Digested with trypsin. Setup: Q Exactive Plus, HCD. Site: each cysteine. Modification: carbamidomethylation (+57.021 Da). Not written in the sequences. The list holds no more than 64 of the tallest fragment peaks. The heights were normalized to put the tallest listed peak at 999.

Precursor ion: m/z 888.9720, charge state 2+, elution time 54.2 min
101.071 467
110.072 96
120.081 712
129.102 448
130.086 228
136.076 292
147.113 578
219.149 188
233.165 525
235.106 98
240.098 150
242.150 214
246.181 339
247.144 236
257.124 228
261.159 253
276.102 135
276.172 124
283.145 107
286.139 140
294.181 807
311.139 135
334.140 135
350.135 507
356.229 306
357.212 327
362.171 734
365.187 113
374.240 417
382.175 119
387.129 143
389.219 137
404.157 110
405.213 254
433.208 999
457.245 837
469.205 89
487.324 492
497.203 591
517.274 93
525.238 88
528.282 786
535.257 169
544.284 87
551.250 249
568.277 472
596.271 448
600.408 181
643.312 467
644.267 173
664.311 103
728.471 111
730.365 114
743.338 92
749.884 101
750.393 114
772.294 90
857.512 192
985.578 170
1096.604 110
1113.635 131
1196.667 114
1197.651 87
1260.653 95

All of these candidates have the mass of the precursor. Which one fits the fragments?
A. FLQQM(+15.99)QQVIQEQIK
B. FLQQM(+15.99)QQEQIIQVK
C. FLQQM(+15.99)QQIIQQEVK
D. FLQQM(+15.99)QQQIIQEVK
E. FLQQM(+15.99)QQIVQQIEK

B = FLQQM(+15.99)QQEQIIQVK.

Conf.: 99%
Annotated peaks: imm. Q = 101.071, imm. F = 120.081, y(1)-H2O = 129.102, y(1)-NH3 = 130.086, y(1) = 147.113, a(2) = 233.165, y(2) = 246.181, b(2) = 261.159, y(3)-H2O = 356.229, y(3)-NH3 = 357.212, y(3) = 374.240, b(3) = 389.219, int(QQM(+15.99)) = 404.157, y(4) = 487.324, b(4) = 517.274, y(5) = 600.408, b(5) = 664.311, y(6) = 728.471, y(12)-H2O^2 = 749.884, y(12)-H2O^2+i = 750.393, y(7) = 857.512, y(8) = 985.578, y(9)-NH3 = 1096.604, y(9) = 1113.635, y(10)-CH4SO = 1196.667, y(10) = 1260.653